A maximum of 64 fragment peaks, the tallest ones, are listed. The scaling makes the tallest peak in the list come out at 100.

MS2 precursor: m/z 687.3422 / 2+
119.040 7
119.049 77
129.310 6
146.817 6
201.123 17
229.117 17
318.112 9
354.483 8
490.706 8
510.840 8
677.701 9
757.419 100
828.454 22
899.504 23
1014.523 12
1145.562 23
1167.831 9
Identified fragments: 201.123 (a2) | 229.117 (b2) | 318.112 (MDA internal) | 757.419 (y7) | 828.454 (y8) | 899.504 (y9) | 1014.523 (y10) | 1145.562 (y11)
First choice: VEMDAAPGVDLTR (prob. 90%)
Monoisotopic mass: 1372.6657 Da | Mass error: +3.0 ppm | Explained intensity: 62% | Bonds covered: 5 of 12 | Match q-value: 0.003 | Cleavage: one end was not made by the enzyme | Order taken from the database: V1-E2, P7-R13

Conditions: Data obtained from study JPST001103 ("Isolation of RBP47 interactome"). The sample material stems from Arabidopsis thaliana. Sample details: material: leaf; extract: anti-GFP immunoprecipitate, on-bead tryptic digest. Enzyme used for proteolysis: trypsin. The data come from LTQ Orbitrap.